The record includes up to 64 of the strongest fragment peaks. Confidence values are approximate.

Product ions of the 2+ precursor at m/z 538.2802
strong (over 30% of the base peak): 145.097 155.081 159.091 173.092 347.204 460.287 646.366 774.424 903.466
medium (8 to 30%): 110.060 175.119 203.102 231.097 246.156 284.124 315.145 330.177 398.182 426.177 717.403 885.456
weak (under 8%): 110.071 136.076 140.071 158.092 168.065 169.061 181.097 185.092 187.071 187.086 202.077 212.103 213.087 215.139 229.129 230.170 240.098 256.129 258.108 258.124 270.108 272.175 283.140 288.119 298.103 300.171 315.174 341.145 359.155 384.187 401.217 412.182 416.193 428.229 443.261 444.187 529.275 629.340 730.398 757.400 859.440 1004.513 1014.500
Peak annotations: 175.119: y1 +R; 246.156: y2 +A; 347.204: y3 +T; 460.287: y4 +I; 646.366: y5 +W; 717.403: y6 +A; 774.424: y7 +G; 903.466: y8 +E; 1004.513: y9 +T; 173.092: b2 +AT; 359.155: b4 +EG; 158.092: y1-NH3; 229.129: y2-NH3; 330.177: y3-NH3; 443.261: y4-NH3; 629.340: y5-NH3; 315.174: y5-NH3++; 757.400: y7-NH3; 885.456: y8-H2O; 155.081: b2-H2O; 284.124: b3-H2O; 341.145: b4-H2O; 412.182: b5-H2O; 145.097: a2; 529.275: precursor-H2O++; 169.061: EG-H2O internal; 187.071: EG internal; 203.102: TE-CO internal; 213.087: TE-H2O internal; 215.139: IT internal; 231.097: TE internal; 240.098: EGA-H2O internal; 258.108: EGA internal; 258.124: AW internal; 270.108: TEG-H2O internal; 272.175: WI-CO internal; 288.119: TEG internal; 300.171: WI internal; 315.145: GAW internal; 401.217: WIT internal; 428.229: GAWI internal; 444.187: EGAW internal; 159.091: immonium W
Peptide matches:
1. ATEGAWITAR (99%)
Modified residues: none
Formula: C47H74N14O15
Error: +0.0 ppm
Intensity explained: 89%
Cleavages seen: 9 of 9

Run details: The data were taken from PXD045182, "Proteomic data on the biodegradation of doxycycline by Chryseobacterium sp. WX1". The specimen is from Chryseobacterium sp. P567. Conditions of this sample: strain: WX1; material: cells; time: 24 h; medium: doxycycline degradation medium. enzyme=trypsin. Instrument and fragmentation method: Orbitrap Exploris 480, HCD.